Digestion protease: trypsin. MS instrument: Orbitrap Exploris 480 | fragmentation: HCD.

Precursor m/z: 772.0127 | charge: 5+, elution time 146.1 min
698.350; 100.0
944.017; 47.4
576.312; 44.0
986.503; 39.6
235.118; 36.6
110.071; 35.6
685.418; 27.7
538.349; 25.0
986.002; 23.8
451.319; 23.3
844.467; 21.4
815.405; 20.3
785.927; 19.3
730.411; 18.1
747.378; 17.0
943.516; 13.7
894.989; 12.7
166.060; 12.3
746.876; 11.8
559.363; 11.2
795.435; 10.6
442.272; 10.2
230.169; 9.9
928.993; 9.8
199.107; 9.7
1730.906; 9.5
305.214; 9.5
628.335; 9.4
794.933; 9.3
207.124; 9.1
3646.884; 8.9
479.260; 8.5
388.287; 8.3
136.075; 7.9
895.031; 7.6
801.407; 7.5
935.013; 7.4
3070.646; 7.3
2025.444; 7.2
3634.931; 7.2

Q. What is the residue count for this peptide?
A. Residues: 24.

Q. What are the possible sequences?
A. [+304.2071]-HGETFTFRDPHLLDPTVEY[+79.9663]VK[+304.2071]FSK[+304.2071] 99%

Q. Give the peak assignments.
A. 110.071 (imm. H), 136.075 (imm. Y), 199.107 (int PT), 207.124 (int PH-CO), 235.118 (int PH), 305.214 (tag ion), 442.272 (b1+), 451.319 (y1+), 479.260 (int HLLD), 538.349 (y2+), 559.363 (y4++), 576.312 (int PHLLD), 628.335 (b3+), 685.418 (y3+), 698.350 (b9++), 730.411 (y6++), 746.876 (b10++), 747.378 (b10++ isotope), 785.927 (y7-H2O++), 794.933 (y7++), 795.435 (y7++ isotope), 815.405 (b11++), 844.467 (y8++), 894.989 (y9++), 943.516 (y10++), 986.002 (b14++), 986.503 (b14++ isotope)

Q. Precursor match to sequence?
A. Compared with the calculated m/z (772.0116), the error amounts to +1.4 ppm.

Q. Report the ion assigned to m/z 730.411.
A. m/z 730.411 is due to y6++, that is, the last 6 residues (YVKFSK), charge 2+.

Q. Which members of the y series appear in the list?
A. y1, y2, y3, y4, y6, y7, y8, y9 and y10.

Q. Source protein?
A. Breast cancer anti-estrogen resistance protein 3 (BCAR3, O75815), residues 99 to 122.